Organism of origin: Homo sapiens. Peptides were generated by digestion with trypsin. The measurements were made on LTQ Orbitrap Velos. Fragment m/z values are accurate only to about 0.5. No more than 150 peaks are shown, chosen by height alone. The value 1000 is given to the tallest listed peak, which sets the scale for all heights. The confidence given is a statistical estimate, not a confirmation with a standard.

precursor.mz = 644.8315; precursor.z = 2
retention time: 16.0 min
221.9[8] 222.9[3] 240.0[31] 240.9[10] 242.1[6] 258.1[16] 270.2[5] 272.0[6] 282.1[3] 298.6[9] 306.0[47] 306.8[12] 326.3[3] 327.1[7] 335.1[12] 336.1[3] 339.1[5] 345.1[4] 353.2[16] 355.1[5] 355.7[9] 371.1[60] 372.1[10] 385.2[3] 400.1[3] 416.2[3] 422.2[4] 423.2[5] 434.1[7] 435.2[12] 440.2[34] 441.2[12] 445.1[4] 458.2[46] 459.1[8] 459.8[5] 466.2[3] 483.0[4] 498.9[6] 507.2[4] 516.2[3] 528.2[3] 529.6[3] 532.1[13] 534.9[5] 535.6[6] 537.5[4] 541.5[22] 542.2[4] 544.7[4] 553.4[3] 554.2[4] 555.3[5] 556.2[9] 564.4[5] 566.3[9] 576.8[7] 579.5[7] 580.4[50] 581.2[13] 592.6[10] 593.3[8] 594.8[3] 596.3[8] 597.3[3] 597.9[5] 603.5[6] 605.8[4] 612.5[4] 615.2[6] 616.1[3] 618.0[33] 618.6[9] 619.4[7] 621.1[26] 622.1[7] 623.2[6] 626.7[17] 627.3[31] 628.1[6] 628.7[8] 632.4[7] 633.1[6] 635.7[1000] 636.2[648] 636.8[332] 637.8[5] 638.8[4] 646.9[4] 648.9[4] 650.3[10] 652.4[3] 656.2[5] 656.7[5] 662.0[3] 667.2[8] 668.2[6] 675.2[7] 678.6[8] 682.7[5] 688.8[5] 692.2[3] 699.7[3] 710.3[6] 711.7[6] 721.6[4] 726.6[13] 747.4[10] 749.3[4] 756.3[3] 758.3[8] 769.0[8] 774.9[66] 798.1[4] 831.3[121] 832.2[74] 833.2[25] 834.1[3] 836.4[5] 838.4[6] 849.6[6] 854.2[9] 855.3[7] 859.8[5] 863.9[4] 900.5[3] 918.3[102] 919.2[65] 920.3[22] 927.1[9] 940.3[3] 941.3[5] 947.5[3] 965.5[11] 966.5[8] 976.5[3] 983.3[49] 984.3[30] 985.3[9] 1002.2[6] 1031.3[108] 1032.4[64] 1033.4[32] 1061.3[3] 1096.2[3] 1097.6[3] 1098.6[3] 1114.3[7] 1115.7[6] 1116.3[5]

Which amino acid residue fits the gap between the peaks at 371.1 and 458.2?
Subtraction gives 87.1, which matches the residue mass of serine (S) (87.0).

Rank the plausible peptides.
EKLSPLGEEMR 99%

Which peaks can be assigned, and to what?
635.7	p-H2O 2+
831.3	y7
1031.3	y9
918.3	y8
832.2	y7 13C
919.2	y8 13C
1032.4	y9 13C
371.1	b3
580.4	y10 2+
983.3	b9
306.0	y2
458.2	b4
440.2	b4-H2O
240.0	b2-H2O
984.3	b9 13C
621.1	y5
441.2	b4-H2O 13C
372.1	b3 13C
459.1	b4 13C
622.1	y5 13C

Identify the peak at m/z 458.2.
The m/z 458.2 peak is b4, meaning the first 4 residues (EKLS), charge 1+.

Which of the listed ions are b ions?
b3, b4 and b9.

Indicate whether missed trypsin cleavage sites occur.
Yes, 1; the enzyme did not cut after K2.